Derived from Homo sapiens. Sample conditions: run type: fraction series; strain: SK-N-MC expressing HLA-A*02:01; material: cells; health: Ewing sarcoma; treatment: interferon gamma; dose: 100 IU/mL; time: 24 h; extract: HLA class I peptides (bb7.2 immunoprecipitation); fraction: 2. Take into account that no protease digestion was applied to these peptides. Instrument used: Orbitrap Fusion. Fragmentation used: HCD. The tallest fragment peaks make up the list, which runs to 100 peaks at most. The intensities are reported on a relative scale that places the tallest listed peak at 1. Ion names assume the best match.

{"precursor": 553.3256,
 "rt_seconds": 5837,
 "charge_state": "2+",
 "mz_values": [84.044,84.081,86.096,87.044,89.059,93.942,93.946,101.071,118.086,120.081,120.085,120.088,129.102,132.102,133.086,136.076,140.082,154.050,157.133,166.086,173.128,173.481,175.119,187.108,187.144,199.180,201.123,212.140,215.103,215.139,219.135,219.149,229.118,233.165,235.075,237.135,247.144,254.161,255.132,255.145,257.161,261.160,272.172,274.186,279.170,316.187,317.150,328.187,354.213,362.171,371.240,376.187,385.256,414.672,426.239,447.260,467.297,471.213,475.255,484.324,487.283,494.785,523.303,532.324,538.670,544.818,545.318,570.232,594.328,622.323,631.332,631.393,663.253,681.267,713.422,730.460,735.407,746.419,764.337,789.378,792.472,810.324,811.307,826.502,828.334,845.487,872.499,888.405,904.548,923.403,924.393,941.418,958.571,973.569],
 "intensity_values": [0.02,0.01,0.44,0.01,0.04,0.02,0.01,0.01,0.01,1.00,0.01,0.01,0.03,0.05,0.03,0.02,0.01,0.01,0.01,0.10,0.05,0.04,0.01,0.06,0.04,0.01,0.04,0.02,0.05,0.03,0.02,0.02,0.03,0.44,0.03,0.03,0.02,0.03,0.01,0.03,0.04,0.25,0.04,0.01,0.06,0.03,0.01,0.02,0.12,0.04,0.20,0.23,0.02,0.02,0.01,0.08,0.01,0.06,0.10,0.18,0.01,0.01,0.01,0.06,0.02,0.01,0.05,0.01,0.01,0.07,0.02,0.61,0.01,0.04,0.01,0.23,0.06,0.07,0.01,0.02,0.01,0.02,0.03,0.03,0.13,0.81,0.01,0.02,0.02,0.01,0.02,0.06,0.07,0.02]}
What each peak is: 120.081: Imm-F, 845.487: y7, 631.393: y5, 86.096: Imm-L/I, 233.165: a2, 261.160: b2, 376.187: b3, 730.460: y6, 371.240: y3, 484.324: y4, 354.213: y3-17, 475.255: b4, 447.260: a4, 958.571: y8, 622.323: b5, 187.108: int. DV-28, 735.407: b6, 215.103: int. DV, 362.171: int. DVF, 201.123: int. LD-28, 257.161: y2-17, 254.161: int. PR, 229.118: int. LD, 328.187: int. LDV, 247.144: int. VF, 219.149: int. VF-28, 594.328: a5, 118.086: y1, 467.297: y4-17, 494.785: b8^2, 274.186: y2
Proposed sequence: FLDVFLPRV
Probability correct: 99%
PTMs: none | Residues the ladder does not order: none
Apparently also in the isolation window: SM[Oxidation]FNGQFLF/2 at m/z 553.75, with 166.086: y1, 235.075: b2, 279.170: y2, 426.239: y3, 681.267: b6, 828.334: b7, 941.418: b8